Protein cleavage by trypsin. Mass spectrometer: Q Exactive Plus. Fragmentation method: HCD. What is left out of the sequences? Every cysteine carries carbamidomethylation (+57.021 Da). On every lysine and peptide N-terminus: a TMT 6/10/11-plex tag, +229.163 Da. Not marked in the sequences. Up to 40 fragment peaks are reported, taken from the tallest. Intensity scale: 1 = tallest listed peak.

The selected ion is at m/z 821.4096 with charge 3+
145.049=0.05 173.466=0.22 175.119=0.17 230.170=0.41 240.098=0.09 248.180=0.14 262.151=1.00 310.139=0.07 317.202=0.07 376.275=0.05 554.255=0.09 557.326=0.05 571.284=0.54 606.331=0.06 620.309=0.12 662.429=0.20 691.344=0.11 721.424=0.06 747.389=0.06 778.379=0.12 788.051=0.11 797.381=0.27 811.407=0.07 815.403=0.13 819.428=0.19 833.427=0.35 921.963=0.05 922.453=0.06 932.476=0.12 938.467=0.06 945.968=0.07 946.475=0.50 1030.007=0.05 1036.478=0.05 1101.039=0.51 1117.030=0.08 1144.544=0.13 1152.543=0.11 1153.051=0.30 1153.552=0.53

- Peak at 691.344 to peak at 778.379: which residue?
  The gap amounts to 87.035; the matching residue is serine (S) at residue mass 87.032.

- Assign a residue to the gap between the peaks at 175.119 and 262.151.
  Gap 87.032: serine (S), residue mass 87.032.

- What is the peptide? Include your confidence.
  SSSEASSGNSQGKPEPPDSR, probability 99%

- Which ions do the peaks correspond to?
  175.119: y1, 230.170: whole tag, 262.151: y2, 310.139: internal-PPD, 317.202: b1, 554.255: y5-NH3, 571.284: y5, 606.331: y9^2, 620.309: b4, 691.344: b5, 778.379: b6, 797.381: y7, 815.403: parent-H2O^3, 833.427: b13^2, 921.963: y16^2, 946.475: b15^2, 1030.007: y18^2, 1036.478: b9, 1101.039: b18^2